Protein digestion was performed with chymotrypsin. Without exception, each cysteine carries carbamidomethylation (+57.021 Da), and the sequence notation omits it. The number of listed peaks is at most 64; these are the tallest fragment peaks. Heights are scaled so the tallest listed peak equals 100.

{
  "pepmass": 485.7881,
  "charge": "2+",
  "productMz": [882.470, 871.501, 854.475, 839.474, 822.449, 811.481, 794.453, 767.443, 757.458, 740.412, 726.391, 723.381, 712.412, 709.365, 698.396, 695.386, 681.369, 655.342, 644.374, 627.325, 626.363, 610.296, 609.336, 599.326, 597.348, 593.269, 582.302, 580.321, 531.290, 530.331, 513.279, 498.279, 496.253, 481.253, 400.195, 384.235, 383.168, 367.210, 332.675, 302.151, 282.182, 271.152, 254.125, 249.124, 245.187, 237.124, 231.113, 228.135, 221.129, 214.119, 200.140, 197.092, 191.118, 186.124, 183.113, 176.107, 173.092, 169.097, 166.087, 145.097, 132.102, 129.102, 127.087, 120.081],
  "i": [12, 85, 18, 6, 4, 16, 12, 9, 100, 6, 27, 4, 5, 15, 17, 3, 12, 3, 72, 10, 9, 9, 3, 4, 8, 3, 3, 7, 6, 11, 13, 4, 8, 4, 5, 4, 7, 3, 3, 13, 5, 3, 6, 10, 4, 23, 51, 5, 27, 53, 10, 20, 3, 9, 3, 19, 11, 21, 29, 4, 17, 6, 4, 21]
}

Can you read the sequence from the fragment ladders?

The neutral mass is 969.562 Da for the 2+ precursor at m/z 485.7881.

Starting from water plus a proton (19.018), the y series reads from the C-terminus:
y1 132.102: +113.084 = L/I
y2 245.187: +113.085 = L/I
y4 530.331: +285.144 = maybe E + R, or V + W; order not shown
y5 644.374: +114.043 = N
y6 757.458: +113.084 = L/I
y7 871.501: +114.043 = N
Gap from the last y ion to MH+: 99.07 = V

b series, read from the N-terminus, beginning at a proton (1.007):
b2 214.119: +213.112 = maybe G + R, or N + V; order not shown
b? 597.348: +383.229 = a gap of unknown composition
b? 726.391: +129.043 = E
b? 839.474: +113.083 = L/I
Whole peptide (MH+, less water) minus the last b ion: 113.08 = L/I

From b 597.348, y 530.331 and the neutral mass: 156.10 = R

The peptide in the match is VNINRELL, at 969.561 Da by calculation. The ladders do not distinguish L from I.

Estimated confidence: 0.99
Peak identities:
y1 +L 132.102
y2 +L 245.187
y4 +RE 530.331
y5 +N 644.374
y6 +I 757.458
y7 +N 871.501
b2 +VN 214.119
b5 +INR 597.348
b6 +E 726.391
b7 +L 839.474
y5-H2O 626.363
y7-NH3 854.475
b2-NH3 197.092
b5-NH3 580.321
b6-NH3 709.365
b7-NH3 822.449
a2 186.124
a6 698.396
a7 811.481
internal NI-CO 200.140
internal NI 228.135
internal NR 271.152
internal INR 384.235
internal NRE 400.195
internal NINR 498.279
internal INRE 513.279